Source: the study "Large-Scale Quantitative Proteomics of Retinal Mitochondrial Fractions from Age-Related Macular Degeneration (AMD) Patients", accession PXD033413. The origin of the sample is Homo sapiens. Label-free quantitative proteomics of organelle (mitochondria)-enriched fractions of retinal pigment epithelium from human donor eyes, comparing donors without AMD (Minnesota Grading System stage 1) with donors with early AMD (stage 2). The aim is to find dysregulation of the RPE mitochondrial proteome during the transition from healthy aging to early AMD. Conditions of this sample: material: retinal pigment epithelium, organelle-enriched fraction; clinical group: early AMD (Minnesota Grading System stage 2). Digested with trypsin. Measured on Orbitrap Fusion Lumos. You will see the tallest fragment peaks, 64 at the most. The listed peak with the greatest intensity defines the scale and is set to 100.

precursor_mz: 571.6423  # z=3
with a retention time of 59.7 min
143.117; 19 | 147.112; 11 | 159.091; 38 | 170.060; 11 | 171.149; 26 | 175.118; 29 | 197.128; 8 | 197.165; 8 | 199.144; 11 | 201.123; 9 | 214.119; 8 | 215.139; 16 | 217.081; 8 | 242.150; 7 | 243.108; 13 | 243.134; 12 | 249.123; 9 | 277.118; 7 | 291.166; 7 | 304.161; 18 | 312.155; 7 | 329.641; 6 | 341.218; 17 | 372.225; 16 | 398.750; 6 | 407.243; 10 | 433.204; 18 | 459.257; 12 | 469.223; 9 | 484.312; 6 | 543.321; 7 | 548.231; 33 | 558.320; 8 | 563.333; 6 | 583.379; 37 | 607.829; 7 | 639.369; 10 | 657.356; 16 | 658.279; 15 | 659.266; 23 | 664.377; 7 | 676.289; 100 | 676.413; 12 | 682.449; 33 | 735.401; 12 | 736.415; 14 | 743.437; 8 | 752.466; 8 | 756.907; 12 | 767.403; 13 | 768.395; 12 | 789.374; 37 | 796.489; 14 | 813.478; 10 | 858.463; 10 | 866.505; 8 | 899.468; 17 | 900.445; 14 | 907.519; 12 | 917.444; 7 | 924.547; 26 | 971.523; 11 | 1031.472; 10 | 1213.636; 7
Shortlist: {"KILEVVNQIQDEER": "confident"}
Mods: none
Precursor mass error: -3.1 ppm
Bonds covered: 10 of 13
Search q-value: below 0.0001
Protein: Endonuclease domain-containing 1 protein (ENDOD1, O94919)
Location: 281-294
Organism: Homo sapiens
Observed mass: 1711.905 Da
Stretches of unproven order: K1-E4
Ions assigned: y5 at 676.289; y6 at 789.374; b5 at 583.379; y4 at 548.231; b6 at 682.449; y1 at 175.118; internal-VV-CO at 171.149; b8 at 924.547; y5-NH3 at 659.266; y3 at 433.204; y2 at 304.161; internal-LE-CO at 215.139; y5-H2O at 658.279; b7 at 796.489; internal-NQ at 243.108; b8-NH3 at 907.519; internal-LE at 243.134; internal-VV at 199.144; y8 at 1031.472; internal-VN at 214.119; internal-QI at 242.150; y7 at 917.444; b4 at 484.312; b7^2 at 398.750; y5-H2O^2 at 329.641